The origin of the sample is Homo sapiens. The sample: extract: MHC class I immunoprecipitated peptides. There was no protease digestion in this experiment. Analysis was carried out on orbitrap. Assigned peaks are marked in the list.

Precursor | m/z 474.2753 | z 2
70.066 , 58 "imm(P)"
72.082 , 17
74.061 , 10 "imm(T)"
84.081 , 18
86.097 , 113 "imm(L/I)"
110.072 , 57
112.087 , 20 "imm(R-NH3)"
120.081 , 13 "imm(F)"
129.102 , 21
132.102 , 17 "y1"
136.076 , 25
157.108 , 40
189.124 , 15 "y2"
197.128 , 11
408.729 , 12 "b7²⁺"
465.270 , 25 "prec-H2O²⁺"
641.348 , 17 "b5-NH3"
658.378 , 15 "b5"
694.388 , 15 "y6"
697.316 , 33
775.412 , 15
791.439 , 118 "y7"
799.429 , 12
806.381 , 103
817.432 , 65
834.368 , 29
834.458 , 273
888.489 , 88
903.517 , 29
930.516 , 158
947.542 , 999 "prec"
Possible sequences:
  RPFTRTGL (confidence 0.99)
Intensity explained: 59%; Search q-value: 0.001; Taxon: Homo sapiens; Residues whose order the peaks leave open: F3-R5